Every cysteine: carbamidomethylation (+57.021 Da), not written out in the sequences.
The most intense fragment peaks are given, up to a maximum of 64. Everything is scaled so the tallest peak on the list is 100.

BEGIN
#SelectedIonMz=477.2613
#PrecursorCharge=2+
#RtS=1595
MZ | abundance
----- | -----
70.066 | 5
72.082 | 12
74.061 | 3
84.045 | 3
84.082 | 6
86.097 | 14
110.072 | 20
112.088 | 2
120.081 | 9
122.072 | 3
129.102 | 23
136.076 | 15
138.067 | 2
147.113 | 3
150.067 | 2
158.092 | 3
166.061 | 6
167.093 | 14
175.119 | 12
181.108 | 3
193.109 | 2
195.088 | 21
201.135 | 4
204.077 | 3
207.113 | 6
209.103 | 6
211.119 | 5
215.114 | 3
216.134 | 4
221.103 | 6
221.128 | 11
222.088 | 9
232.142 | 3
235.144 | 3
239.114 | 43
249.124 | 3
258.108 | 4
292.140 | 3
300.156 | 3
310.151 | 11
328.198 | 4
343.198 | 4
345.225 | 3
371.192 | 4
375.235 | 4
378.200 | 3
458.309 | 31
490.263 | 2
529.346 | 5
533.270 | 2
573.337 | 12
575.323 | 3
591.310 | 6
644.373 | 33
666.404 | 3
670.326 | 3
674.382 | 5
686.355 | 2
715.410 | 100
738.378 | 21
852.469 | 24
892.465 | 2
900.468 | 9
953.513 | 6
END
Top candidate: THAADILGR
Confidence: very high
Molecular formula: C40H68N14O13
Calculated mass: 952.5090 Da
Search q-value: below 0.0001
From protein: Flagellar biosynthesis protein FlhA (flhA, A0A0B7H2X5)
Residues: 495-503
Annotated peaks:
| m/z | ion |
|---|---|
| 175.119 | y(1) +R |
| 232.142 | y(2) +G |
| 345.225 | y(3) +L |
| 458.309 | y(4) +I |
| 573.337 | y(5) +D |
| 644.373 | y(6) +A |
| 715.410 | y(7) +A |
| 852.469 | y(8) +H |
| 239.114 | b(2) +TH |
| 310.151 | b(3) +A |
| 158.092 | y(1)-NH3 |
| 215.114 | y(2)-NH3 |
| 328.198 | y(3)-NH3 |
| 221.103 | b(2)-H2O |
| 292.140 | b(3)-H2O |
| 74.061 | a(1) |
| 211.119 | a(2) |
| 953.513 | p |
| 181.108 | int HA-CO |
| 209.103 | int HA |
| 258.108 | int AAD |
| 300.156 | int ADI |
| 371.192 | int AADI |
| 86.097 | L/I immonium |
| 110.072 | H immonium |
| 112.088 | R-NH3 immonium |

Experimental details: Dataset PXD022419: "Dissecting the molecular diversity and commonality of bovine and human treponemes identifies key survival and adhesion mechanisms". The sample: organism: Treponema phagedenis; material: cell pellet. Proteins were proteolysed with trypsin. Source instrument: Q Exactive.